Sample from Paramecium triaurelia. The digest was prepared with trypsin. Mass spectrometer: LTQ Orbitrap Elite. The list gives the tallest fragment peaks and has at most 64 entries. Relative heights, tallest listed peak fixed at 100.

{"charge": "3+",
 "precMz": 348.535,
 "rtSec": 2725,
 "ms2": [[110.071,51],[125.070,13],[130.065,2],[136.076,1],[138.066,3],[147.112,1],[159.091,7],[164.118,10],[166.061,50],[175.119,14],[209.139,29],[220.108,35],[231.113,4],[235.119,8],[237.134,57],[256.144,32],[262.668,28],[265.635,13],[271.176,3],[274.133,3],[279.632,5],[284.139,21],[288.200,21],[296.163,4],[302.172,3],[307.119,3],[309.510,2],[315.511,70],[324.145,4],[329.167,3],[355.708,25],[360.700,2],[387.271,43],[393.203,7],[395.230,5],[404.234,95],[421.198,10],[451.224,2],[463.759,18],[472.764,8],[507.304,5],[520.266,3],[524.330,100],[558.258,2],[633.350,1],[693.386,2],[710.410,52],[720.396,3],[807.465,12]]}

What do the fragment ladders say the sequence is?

Taking the precursor at m/z 348.535 with its charge of 3+, we get a neutral mass of 1042.583 Da.

y series from the C-terminal end, starting value H2O + H+ (19.018):
y1 175.119: +156.101 = R
y2 288.200: +113.081 = L/I
y3 387.271: +99.071 = V
y4 524.330: +137.059 = H
y5 710.410: +186.080 = W
y6 807.465: +97.055 = P
Final y -> MH+: 236.13 = a gap that could be H + V

Reading the b ions from the N-terminus, with a proton (1.007) as the start:
b2 237.134: +236.127 = a gap that could be H + V
b4 520.266: +283.132 = a gap that could be P + W

Partial sequence: [gap 236.127]PWHVLR. L is written for L/I.

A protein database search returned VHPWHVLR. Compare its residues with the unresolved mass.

236.127 Da is VH, whose residues add up to 236.127.
Peptide mass: 1042.582 Da (calculated).

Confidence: 99%
Ion assignments:
m/z 524.330: y4
m/z 404.234: y6(2+)
m/z 315.511: y7(3+)
m/z 237.134: b2
m/z 710.410: y5
m/z 110.071: Imm-H
m/z 387.271: y3
m/z 256.144: internal PW-CO
m/z 209.139: a2
m/z 262.668: y4(2+)
m/z 355.708: y5(2+)
m/z 284.139: internal PW
m/z 288.200: y2
m/z 175.119: y1
m/z 807.465: y6
m/z 421.198: internal HPW
m/z 472.764: y7(2+)
m/z 235.119: internal HP
m/z 159.091: Imm-W
m/z 507.304: y4-NH3
m/z 324.145: internal WH
m/z 520.266: b4
m/z 329.167: b5(2+)
m/z 271.176: y2-NH3
m/z 558.258: internal HPWH
m/z 693.386: y5-NH3
m/z 633.350: internal PWHVL